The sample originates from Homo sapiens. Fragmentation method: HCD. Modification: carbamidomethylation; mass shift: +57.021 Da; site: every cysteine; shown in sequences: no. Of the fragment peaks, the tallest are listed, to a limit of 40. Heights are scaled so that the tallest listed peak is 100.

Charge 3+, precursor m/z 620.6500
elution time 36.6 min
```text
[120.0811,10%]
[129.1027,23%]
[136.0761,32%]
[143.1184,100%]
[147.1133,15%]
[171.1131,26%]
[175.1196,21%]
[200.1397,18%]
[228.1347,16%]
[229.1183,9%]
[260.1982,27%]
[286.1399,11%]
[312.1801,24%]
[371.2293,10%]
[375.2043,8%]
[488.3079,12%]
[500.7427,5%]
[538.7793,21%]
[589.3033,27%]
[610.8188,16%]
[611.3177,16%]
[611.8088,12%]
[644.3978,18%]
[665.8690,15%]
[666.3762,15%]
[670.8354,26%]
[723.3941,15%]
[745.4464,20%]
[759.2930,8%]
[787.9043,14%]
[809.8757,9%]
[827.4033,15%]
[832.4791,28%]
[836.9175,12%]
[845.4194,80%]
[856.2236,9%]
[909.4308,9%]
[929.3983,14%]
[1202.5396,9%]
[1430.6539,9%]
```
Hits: {"GIDEDERNVSTGVVELK": "99%"}
Mods: none
Chemical formula: C77H130N22O31
Calculated monoisotopic mass: 1858.9272 Da
Matched intensity: 56%
Bonds covered: 10 of 16
Order not shown by the fragments: G1-I2, E4-D5, E6-N8, G12-V13, V14-E15
Fragment ions:
```text
[120.0811,10%] none
[129.1027,23%] y1-H2O
[136.0761,32%] none
[143.1184,100%] a2
[147.1133,15%] y1
[171.1131,26%] b2
[175.1196,21%] none
[200.1397,18%] none
[228.1347,16%] none
[229.1183,9%] ID internal
[260.1982,27%] y2
[286.1399,11%] b3
[312.1801,24%] none
[371.2293,10%] y3-H2O
[375.2043,8%] none
[488.3079,12%] y4
[500.7427,5%] none
[538.7793,21%] none
[589.3033,27%] none
[610.8188,16%] none
[611.3177,16%] none
[611.8088,12%] none
[644.3978,18%] y6
[665.8690,15%] y12^2
[666.3762,15%] y12^2 M+1
[670.8354,26%] none
[723.3941,15%] none
[745.4464,20%] y7
[759.2930,8%] none
[787.9043,14%] y14^2
[809.8757,9%] none
[827.4033,15%] none
[832.4791,28%] y8
[836.9175,12%] none
[845.4194,80%] y15^2
[856.2236,9%] none
[909.4308,9%] none
[929.3983,14%] b8
[1202.5396,9%] none
[1430.6539,9%] none
```